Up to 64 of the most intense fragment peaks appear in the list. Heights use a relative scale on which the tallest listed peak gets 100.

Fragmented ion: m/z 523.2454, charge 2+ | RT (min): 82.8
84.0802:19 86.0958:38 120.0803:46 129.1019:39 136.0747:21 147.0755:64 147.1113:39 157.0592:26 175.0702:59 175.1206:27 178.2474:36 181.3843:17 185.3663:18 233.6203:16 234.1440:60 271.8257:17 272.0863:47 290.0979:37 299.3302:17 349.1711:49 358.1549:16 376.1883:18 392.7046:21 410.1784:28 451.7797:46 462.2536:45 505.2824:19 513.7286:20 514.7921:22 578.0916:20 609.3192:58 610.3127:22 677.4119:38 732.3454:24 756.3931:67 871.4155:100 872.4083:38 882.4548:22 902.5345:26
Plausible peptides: {"SSDFFLDSK": "99%"}
Calculated monoisotopic mass: 1044.4764 Da
Cleavages seen: 7 of 8
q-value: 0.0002
Residues the ladder does not order: none
What each peak is: 871.42 = y7, 756.39 = y6, 147.08 = a2, 234.14 = y2, 175.07 = b2, 609.32 = y5, 349.17 = y3, 272.09 = b3-H2O, 120.08 = F immonium, 462.25 = y4, 129.10 = y1-H2O, 147.11 = y1, 86.10 = L/I immonium, 290.10 = b3, 157.06 = b2-H2O, 84.08 = K-NH3 immonium

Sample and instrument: Sample conditions: organism: Saccharomyces cerevisiae. The protease used was trypsin. The data were collected using HCD fragmentation.